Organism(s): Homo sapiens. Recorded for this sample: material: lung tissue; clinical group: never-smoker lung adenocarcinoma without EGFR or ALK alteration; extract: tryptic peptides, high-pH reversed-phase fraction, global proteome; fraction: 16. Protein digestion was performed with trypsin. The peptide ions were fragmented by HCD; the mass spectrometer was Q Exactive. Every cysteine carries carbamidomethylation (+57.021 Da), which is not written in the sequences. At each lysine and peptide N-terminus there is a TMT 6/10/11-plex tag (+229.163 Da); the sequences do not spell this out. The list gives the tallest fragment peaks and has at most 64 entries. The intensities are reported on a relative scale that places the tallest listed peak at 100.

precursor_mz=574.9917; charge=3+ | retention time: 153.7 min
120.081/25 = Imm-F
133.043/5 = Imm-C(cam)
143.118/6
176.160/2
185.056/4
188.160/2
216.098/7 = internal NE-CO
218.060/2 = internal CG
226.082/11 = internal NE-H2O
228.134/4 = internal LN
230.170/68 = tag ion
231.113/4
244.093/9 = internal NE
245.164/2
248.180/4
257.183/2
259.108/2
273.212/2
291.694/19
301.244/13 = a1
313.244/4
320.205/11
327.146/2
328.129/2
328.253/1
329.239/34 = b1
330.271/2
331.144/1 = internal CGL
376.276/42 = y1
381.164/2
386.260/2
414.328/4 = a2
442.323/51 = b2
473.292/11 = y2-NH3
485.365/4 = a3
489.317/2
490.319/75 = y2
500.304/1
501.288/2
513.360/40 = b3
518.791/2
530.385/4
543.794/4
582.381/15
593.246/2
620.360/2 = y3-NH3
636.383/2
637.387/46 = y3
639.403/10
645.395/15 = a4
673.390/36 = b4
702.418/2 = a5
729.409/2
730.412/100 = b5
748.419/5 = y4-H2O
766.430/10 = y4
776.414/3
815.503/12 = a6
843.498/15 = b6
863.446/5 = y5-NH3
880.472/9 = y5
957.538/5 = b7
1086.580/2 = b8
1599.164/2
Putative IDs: {"VLACGLNEFNK": 0.99}
Calculated mass: 1721.9540 Da
Share of listed intensity explained: 84%
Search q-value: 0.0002
Protein's organism: Homo sapiens
Neutral mass: 1721.953 Da
Residues whose order the peaks leave open: none